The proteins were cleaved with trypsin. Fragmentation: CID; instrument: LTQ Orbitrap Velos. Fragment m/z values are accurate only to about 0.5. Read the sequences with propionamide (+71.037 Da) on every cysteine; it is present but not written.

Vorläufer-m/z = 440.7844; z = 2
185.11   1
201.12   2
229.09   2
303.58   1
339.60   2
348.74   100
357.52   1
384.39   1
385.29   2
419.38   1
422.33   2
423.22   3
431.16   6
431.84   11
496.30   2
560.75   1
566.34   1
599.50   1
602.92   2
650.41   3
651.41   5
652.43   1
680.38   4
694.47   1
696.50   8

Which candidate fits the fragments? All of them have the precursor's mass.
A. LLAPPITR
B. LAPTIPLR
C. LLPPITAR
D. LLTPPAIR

LAPTIPLR, option B. b and y ions matched: 1 for A, 7 for B, 1 for C and 2 for D.

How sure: 98%
What each peak is: y6++ at 348.74, y3 at 385.29, precursor-H2O++ at 431.84, y6 at 696.50